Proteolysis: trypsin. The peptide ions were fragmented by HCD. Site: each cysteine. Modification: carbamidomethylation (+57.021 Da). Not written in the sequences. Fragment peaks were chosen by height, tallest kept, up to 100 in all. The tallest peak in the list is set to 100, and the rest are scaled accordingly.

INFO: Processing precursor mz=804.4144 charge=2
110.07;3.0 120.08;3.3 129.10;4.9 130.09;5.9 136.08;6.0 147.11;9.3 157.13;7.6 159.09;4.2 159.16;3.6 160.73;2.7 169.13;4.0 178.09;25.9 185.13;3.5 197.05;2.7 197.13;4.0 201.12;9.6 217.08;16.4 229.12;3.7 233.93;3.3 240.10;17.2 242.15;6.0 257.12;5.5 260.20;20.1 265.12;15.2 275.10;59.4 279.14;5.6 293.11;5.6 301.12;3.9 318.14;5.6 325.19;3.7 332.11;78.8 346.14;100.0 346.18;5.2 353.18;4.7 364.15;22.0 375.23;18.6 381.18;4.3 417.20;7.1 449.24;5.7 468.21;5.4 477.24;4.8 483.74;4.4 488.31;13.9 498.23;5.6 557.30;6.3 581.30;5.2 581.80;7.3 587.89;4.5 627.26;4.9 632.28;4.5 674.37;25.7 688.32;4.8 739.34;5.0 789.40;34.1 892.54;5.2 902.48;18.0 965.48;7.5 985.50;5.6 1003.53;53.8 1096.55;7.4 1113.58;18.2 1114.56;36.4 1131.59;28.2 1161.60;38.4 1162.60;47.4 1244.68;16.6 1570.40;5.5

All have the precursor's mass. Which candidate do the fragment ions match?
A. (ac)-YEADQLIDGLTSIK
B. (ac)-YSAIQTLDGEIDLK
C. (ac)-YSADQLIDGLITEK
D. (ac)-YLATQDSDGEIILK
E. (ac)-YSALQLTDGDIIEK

Answer B: (ac)-YSAIQTLDGEIDLK.

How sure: confident, 99%
Ion assignments: {"129.10": "y1-H2O", "130.09": "y1-NH3", "136.08": "immonium Y", "147.11": "y1", "157.13": "internal-AI-CO", "178.09": "a1", "185.13": "internal-AI", "201.12": "internal-LD-CO", "229.12": "internal-LD", "242.15": "internal-IQ", "260.20": "y2", "265.12": "a2", "275.10": "b2-H2O", "293.11": "b2", "346.14": "b3-H2O", "364.15": "b3", "375.23": "y3", "449.24": "a4", "477.24": "b4", "488.31": "y4", "557.30": "y10-H2O 2+", "674.37": "y6", "688.32": "b6-H2O", "789.40": "y7", "902.48": "y8", "1003.53": "y9", "1113.58": "y10-H2O", "1114.56": "y10-NH3", "1131.59": "y10", "1244.68": "y11"}